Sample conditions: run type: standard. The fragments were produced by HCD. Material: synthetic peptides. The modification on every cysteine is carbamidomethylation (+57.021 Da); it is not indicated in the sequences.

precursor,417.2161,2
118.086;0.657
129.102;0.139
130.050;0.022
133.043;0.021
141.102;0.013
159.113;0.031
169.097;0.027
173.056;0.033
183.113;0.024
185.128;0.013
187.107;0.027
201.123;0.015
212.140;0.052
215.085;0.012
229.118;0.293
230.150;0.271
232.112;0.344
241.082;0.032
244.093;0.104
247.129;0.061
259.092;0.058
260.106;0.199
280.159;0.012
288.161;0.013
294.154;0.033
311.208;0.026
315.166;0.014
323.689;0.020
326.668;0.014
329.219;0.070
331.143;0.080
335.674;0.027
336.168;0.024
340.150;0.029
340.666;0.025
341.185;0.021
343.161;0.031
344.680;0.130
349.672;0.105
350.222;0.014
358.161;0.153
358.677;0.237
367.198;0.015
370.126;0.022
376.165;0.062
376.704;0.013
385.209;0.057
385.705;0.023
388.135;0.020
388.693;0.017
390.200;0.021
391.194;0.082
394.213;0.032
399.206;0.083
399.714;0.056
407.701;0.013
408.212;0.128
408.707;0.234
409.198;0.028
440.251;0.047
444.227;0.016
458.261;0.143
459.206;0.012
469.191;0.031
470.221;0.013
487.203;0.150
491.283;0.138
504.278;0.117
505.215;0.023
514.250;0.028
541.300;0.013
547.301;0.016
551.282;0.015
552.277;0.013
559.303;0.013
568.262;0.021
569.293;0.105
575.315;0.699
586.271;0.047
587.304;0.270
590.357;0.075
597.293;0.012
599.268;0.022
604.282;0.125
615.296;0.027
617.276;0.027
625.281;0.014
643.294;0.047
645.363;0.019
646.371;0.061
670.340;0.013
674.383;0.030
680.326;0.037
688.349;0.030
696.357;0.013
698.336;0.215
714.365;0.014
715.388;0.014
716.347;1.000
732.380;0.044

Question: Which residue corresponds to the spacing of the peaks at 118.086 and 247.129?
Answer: Gap of 129.043 observed, consistent with residue mass 129.043 for glutamate (E).

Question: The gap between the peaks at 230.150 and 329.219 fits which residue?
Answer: gap=99.069; residue=valine (V); residue mass=99.068

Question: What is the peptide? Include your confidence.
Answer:
1. TKVEEEV | 99%

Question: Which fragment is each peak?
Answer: y(1) 118.086, y(2) 247.129, y(4) 505.215, y(5) 604.282, y(6) 732.380, b(2) 230.150, b(3) 329.219, b(4) 458.261, b(5) 587.304, b(5)++ 294.154, b(6) 716.347, b(6)++ 358.677, y(2)-H2O 229.118, y(3)-H2O 358.161, y(4)-H2O 487.203, y(5)-H2O 586.271, y(6)-H2O 714.365, b(2)-H2O 212.140, b(3)-H2O 311.208, b(4)-H2O 440.251, b(5)-H2O 569.293, b(6)-H2O 698.336, b(6)-H2O++ 349.672, a(6) 688.349, precursor-H2O++ 408.212, precursor-NH3++ 408.707, internal-EE-H2O 241.082, internal-EE 259.092, internal-EEE-H2O 370.126, internal-EEE 388.135
Probably mixed in: CVALSRE [z=2] - b(2) 260.106, b(3) 331.143, y(3) 391.194, b(4) 444.227, y(4) 504.278, y(5) 575.315, y(6) 674.383